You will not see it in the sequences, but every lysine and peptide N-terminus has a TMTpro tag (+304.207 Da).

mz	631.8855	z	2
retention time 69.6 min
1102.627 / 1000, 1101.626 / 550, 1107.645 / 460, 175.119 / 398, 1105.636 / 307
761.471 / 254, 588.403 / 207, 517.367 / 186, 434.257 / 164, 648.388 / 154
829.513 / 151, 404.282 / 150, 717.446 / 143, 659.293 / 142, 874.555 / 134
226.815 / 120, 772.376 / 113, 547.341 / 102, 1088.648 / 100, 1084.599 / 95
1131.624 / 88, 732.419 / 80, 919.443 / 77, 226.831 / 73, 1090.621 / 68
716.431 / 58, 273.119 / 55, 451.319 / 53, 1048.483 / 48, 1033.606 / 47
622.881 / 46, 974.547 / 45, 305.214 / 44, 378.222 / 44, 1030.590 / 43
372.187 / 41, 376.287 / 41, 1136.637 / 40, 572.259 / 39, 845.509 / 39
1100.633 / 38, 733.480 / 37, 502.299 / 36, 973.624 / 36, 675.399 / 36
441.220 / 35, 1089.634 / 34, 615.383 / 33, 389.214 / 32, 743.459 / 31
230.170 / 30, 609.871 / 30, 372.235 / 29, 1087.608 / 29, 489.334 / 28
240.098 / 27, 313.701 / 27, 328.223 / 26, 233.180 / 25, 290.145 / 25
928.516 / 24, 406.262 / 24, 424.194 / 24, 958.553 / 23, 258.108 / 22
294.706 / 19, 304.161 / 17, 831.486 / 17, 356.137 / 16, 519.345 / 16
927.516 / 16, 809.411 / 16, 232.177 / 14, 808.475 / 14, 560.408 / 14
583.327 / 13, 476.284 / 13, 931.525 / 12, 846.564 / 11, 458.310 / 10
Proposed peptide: EITLIVDR
Match confidence: 99%
PTMs: only the fixed ones; Chemical formula: C50[13C]7H100N12[15N]2O17; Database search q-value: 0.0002; Protein match: Flp pilus assembly protein TadA (TadA, Q6MRH3); Species: Bdellovibrio bacteriovorus; Neutral mass: 1261.756 Da; Residues whose order the peaks leave open: none
Peak identities: y1 +R = 175.119, y2 +D = 290.145, y3 +V = 389.214, y4 +I = 502.299, y5 +L = 615.383, y6 +T = 716.431, y7 +I = 829.513, b1 +E = 434.257, b2 +I = 547.341, b3 +T = 648.388, b4 +L = 761.471, b5 +I = 874.555, b6 +V = 973.624, b7 +D = 1088.648, y2-NH3 = 273.119, y3-NH3 = 372.187, b4-H2O = 743.459, a1 = 406.262, a2 = 519.345, a4 = 733.480, a5 = 846.564, parent-H2O++ = 622.881, int ITL = 328.223, intact tag = 305.214
Further peaks fit a co-eluting peptide: VLAEQEFLSMHER (3+), giving y2 = 304.161, y3 = 441.220, b2 = 517.367, y4 = 572.259, b3 = 588.403, y5 = 659.293, b4 = 717.446, y6 = 772.376, b5 = 845.509, y7 = 919.443, b6 = 974.547, y8 = 1048.483

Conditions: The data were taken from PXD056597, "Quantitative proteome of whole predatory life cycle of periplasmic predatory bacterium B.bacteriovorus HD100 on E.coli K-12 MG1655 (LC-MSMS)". Derived from Bdellovibrio bacteriovorus HD100. For digestion, trypsin was used. Data acquired on Orbitrap Fusion Lumos.